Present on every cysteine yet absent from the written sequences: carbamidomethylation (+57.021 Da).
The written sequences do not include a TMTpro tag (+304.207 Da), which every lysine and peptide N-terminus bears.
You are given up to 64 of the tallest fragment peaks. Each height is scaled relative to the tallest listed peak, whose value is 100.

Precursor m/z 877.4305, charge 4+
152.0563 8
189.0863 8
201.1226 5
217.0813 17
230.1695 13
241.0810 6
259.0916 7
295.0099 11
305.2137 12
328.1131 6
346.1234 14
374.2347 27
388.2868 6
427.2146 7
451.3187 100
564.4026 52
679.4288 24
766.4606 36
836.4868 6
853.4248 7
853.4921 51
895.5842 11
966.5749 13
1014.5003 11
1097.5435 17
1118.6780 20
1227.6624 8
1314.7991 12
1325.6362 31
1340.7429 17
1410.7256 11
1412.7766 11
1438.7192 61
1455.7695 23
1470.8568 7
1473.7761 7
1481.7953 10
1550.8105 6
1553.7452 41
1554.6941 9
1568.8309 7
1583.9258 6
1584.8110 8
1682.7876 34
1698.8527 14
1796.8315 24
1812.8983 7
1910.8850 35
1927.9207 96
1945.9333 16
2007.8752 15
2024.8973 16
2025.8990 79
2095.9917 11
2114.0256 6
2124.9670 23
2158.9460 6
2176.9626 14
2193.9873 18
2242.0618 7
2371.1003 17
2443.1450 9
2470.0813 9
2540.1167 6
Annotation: y1 +K 451.3187; y2 +I 564.4026; y3 +D 679.4288; y4 +S 766.4606; y5 +S 853.4921; y6 +L 966.5749; y11 1481.7953; b4 853.4248; b4++ 427.2146; b6 +PF 1097.5435; b8 +PM 1325.6362; b9 +I 1438.7192; b10 +D 1553.7452; b11 +E 1682.7876; b12 +N 1796.8315; b13 +N 1910.8850; b14 +D 2025.8990; b15 +V 2124.9670; b18 +SEE 2470.0813; b8-H3PO4 1227.6624; b9-H3PO4 1340.7429; b10-H3PO4 1455.7695; b11-H3PO4 1584.8110; b12-H3PO4 1698.8527; b13-H3PO4 1812.8983; b14-H3PO4 1927.9207; b14-H2O 2007.8752; b16-H3PO4 2114.0256; b16-H2O 2193.9873; b19-H3PO4 2443.1450; a9 1410.7256; internal SE-CO 189.0863; internal LS 201.1226; internal SE 217.0813; internal EE-H2O 241.0810; internal EE 259.0916; internal SEE-H2O 328.1131; internal SEE 346.1234; whole tag 305.2137
Peptide: S(ph)PQRPFPMIDENNDVSEEALSSDIK
Estimated confidence: 0.99
Calculated mass: 3505.6933 Da; Mass error: -0.1 ppm; Intensity explained: 78%; Neutral mass: 3505.693 Da

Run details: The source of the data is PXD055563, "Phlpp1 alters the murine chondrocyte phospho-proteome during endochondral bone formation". Sampled organism(s): Mus musculus. The digestion used trypsin. The peptides were measured on Orbitrap Fusion Lumos.